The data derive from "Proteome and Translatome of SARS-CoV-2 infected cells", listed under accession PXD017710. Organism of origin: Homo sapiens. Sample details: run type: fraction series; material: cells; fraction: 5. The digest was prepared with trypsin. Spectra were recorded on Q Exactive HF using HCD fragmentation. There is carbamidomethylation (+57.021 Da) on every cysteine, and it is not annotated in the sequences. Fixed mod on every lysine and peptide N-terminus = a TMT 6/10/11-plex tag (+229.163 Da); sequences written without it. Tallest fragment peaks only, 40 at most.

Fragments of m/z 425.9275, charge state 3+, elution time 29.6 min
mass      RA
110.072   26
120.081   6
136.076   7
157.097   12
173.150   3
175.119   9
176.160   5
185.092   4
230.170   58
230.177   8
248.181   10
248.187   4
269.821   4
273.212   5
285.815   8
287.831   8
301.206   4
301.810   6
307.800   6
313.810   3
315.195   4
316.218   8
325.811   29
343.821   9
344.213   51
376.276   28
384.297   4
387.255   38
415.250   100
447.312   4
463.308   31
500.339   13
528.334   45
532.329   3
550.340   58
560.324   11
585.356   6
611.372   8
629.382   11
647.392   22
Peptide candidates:
1. NALTPSSK (prob. 99%)
Elemental formula: C50[13C]8H100N12[15N]2O17
Theoretical neutral mass: 1274.7600 Da
Error: +0.5 ppm
Explained intensity: 73%
Fragment annotation:
| m/z | ion |
|---|---|
| 376.276 | y1 |
| 463.308 | y2 |
| 550.340 | y3 |
| 647.392 | y4 |
| 344.213 | b1 |
| 415.250 | b2 |
| 528.334 | b3 |
| 629.382 | b4 |
| 532.329 | y3-H2O |
| 315.195 | y4-H2O^2+ |
| 611.372 | b4-H2O |
| 316.218 | a1 |
| 387.255 | a2 |
| 500.339 | a3 |
| 157.097 | PS-CO internal |
| 185.092 | PS internal |
| 230.170 | whole tag |